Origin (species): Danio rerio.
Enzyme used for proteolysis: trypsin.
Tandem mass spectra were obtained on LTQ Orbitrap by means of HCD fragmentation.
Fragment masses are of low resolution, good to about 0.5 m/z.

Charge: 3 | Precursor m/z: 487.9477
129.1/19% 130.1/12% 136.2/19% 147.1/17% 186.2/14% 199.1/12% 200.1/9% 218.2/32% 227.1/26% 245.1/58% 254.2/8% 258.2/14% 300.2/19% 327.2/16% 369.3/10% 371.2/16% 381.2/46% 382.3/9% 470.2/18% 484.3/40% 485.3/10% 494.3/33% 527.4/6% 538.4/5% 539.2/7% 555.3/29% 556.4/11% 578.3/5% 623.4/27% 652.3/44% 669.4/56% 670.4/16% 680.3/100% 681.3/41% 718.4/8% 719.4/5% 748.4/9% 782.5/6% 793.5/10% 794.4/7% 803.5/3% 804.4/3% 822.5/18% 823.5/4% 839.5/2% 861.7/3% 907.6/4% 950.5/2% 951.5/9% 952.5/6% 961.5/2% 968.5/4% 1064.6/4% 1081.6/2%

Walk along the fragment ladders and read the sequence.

Precursor: m/z 487.9477; charge: 3+; neutral mass: 1460.821 Da.

The y ladder begins at 19.018 (water plus a proton) and is read from the C-terminus:
y1 147.1: +128.1 = K/Q
y2 218.2: +71.1 = A
y3 381.2: +163.0 = Y
y4 494.3: +113.1 = L/I
y5 623.4: +129.1 = E
y6 680.3: +56.9 = G
y7 793.5: +113.2 = L/I
y8 907.6: +114.1 = N
Last y ion to MH+: 554.2 = a gap of unknown composition

We read the b series from the N-terminus, starting from a proton (1.007):
b2 258.2: +257.2 = possibly A + W, or C(+57.02) + P, or E + K/Q, or R + T
b3 371.2: +113.0 = L/I
b4 484.3: +113.1 = L/I
b5 555.3: +71.0 = A
b6 669.4: +114.1 = N
b7 782.5: +113.1 = L/I
b8 839.5: +57.0 = G
b9 968.5: +129.0 = E
b10 1081.6: +113.1 = L/I
MH+ less water exceeds the last b ion by 362.2, corresponding to a gap of unknown composition

These singly charged ions give only part of the sequence: <257.2>LLANLGELYA(K/Q). I and L are not distinguished.

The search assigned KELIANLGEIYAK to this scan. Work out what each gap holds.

Gap 257.2 -> KE (257.138)
Calculated mass 1460.824 Da; observed 1460.821 Da.

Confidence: 99%
Explained peaks: 680.3 -> y6, 669.4 -> b6, 381.2 -> y3, 681.3 -> y6 M+1, 484.3 -> b4, 494.3 -> y4, 218.2 -> y2, 555.3 -> b5, 623.4 -> y5, 129.1 -> y1-H2O, 136.2 -> Imm-Y, 822.5 -> b8-NH3, 147.1 -> y1, 371.2 -> b3, 670.4 -> b6 M+1, 258.2 -> b2, 186.2 -> b3++, 556.4 -> b5 M+1, 793.5 -> y7, 485.3 -> b4 M+1, 382.3 -> y3 M+1, 782.5 -> b7, 527.4 -> a5, 538.4 -> b5-NH3, 968.5 -> b9, 1064.6 -> b10-NH3, 907.6 -> y8, 823.5 -> b8-NH3 M+1, 961.5 -> y9-NH3, 839.5 -> b8, 950.5 -> b9-H2O, 1081.6 -> b10